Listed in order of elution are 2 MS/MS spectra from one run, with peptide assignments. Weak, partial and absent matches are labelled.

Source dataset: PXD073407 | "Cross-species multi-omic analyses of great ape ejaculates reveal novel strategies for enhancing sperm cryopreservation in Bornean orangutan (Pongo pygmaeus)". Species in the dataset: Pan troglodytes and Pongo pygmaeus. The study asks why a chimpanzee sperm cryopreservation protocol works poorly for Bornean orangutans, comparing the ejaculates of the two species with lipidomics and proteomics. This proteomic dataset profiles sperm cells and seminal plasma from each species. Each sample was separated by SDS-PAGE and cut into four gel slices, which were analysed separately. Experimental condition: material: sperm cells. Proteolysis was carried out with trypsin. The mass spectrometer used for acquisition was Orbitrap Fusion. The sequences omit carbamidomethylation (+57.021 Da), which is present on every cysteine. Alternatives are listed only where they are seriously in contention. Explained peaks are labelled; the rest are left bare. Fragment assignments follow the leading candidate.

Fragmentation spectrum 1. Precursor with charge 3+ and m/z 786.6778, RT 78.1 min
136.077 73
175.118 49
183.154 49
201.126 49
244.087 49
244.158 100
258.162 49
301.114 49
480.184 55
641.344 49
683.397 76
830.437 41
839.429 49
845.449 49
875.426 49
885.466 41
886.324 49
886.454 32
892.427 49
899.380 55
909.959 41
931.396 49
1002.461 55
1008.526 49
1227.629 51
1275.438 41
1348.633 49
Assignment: unknown

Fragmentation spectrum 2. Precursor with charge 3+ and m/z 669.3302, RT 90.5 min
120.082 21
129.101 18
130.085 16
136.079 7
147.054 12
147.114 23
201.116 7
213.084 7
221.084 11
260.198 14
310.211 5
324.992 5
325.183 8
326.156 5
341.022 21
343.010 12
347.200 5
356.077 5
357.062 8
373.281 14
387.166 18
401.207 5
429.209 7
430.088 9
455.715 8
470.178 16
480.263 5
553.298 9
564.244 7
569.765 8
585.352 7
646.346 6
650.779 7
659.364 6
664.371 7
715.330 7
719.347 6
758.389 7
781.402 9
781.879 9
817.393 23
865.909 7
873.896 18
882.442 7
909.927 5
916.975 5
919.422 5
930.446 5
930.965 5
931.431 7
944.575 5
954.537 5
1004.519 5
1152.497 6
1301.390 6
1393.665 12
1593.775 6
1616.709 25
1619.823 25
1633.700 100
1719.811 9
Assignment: not identified